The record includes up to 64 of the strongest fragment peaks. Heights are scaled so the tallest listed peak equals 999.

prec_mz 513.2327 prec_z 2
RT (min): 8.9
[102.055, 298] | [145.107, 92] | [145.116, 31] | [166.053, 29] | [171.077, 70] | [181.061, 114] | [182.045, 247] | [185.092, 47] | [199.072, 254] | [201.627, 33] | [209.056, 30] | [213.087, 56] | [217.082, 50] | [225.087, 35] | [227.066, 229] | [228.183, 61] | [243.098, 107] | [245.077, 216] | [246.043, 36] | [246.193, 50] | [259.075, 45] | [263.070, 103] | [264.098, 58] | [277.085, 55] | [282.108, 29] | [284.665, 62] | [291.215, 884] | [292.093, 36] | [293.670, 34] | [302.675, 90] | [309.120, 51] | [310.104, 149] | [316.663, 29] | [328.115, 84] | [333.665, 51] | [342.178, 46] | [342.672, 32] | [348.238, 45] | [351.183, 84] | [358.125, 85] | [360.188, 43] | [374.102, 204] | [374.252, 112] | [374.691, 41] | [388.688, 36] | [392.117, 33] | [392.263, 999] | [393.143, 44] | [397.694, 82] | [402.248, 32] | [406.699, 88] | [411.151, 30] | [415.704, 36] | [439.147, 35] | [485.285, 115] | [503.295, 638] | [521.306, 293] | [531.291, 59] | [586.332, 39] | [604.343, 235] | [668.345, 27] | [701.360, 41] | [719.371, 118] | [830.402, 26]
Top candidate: [+42.0106]-AEDM[+15.9949]ETK[+144.1021]
Estimated confidence: almost certain, 99%
Not ruled out: none in contention
Chemical formula: C38[13C]3H68N9[15N]O18S | Theoretical neutral mass: 1024.4505 Da | Bonds covered: 5 of 6 | Taxon: Homo sapiens | Neutral mass: 1024.451 Da
Explained peaks: 102.055: imm E, 217.082: internal ED-CO, 225.087: b(2)-H2O+, 227.066: internal ED-H2O, 243.098: b(2)+, 245.077: internal ED, 259.075: internal M[+15.9949]E-H2O, 263.070: internal DM[+15.9949], 277.085: internal M[+15.9949]E, 291.215: y(1)+, 358.125: b(3)+, 374.252: y(2)-H2O+, 392.263: y(2)+, 503.295: y(3)-H2O+, 521.306: y(3)+, 604.343: y(4)-CH4SO+, 668.345: y(4)+, 719.371: y(5)-CH4SO+

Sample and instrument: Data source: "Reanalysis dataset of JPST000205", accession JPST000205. The sample was obtained from Homo sapiens. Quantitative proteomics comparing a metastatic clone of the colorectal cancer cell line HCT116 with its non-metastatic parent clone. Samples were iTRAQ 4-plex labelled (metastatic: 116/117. The sample: strain: HCT116; material: cells; health: colorectal cancer; itraq mix: metastatic clone (116, 117) vs non-metastatic parent clone (114, 115). Protease for the digest: trypsin. Analysis was carried out on LTQ Orbitrap Velos.